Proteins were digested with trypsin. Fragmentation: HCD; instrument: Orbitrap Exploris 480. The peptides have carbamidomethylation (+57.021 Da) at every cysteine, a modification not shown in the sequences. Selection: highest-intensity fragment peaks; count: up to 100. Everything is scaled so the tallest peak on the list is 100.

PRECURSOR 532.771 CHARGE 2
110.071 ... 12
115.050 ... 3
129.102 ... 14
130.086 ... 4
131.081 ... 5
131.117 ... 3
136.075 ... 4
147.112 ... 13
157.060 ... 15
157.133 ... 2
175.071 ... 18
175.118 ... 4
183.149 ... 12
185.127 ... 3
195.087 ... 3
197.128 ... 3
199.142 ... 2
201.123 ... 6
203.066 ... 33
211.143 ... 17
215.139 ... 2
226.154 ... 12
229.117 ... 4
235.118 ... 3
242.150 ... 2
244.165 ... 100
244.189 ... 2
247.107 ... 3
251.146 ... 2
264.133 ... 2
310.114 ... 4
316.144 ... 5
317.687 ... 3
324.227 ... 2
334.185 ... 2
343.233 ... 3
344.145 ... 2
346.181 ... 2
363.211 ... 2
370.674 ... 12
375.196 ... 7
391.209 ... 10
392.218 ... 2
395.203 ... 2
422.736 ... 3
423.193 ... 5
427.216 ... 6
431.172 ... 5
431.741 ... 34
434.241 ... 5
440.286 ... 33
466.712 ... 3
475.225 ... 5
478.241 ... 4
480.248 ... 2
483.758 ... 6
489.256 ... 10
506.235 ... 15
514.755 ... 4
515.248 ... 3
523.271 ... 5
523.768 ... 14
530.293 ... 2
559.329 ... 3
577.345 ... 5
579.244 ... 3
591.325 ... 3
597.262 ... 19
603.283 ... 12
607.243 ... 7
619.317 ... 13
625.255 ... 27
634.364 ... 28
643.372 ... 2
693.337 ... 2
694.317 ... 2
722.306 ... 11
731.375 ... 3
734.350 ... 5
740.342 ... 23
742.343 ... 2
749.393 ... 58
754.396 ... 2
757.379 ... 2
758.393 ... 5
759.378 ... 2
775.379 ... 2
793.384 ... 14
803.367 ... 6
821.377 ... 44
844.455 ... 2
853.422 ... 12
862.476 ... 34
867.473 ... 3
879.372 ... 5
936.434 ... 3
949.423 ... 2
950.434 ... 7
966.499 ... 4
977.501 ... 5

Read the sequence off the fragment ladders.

Precursor record: m/z 532.771 | charge 2+ | neutral mass 1063.527 Da.

y series from the C-terminal end, starting value H2O + H+ (19.018):
y1 147.112: +128.094 = K
y2 244.165: +97.053 = P
y3 343.233: +99.068 = V
y4 440.286: +97.053 = P
y5 577.345: +137.059 = H
y6 634.364: +57.019 = G
y7 749.393: +115.029 = D
y8 862.476: +113.083 = L/I
y9 977.501: +115.025 = D
Interval from the last y ion to the full peptide (MH+): 87.03 = S

b ions: N-terminus first, starting mass one proton (1.007):
b2 203.066: +202.059 = a gap, perhaps A + M, or D + S
b4 431.172: +228.106 = a gap, perhaps D + L/I, or E + V, or M + P
b6 625.255: +194.083 = a gap, perhaps G + H
b7 722.306: +97.051 = P
b8 821.377: +99.071 = V
Delta (MH+ - H2O - last b): 225.15 = a gap, perhaps K + P

Peptide: SDLDGHPVPK | calculated mass: 1063.530 Da. The steps do not tell L from I, so the letters chosen there are not shown by the ladders.

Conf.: 99%
Peak assignments: 147.112 = y1; 244.165 = y2; 343.233 = y3; 440.286 = y4; 577.345 = y5; 634.364 = y6; 317.687 = y6++; 749.393 = y7; 375.196 = y7++; 862.476 = y8; 431.741 = y8++; 977.501 = y9; 489.256 = y9++; 203.066 = b2; 431.172 = b4; 625.255 = b6; 722.306 = b7; 821.377 = b8; 129.102 = y1-H2O; 130.086 = y1-NH3; 226.154 = y2-H2O; 731.375 = y7-H2O; 422.736 = y8-H2O++; 480.248 = y9-H2O++; 607.243 = b6-H2O; 803.367 = b8-H2O; 175.071 = a2; 597.262 = a6; 694.317 = a7; 793.384 = a8; 523.768 = prec-H2O++; 195.087 = int(GH); 197.128 = int(PV); 201.123 = int(DL-CO); 229.117 = int(DL); 235.118 = int(HP); 310.114 = int(DGH); 334.185 = int(HPV); 344.145 = int(DLD); 391.209 = int(GHPV); 110.071 = imm. H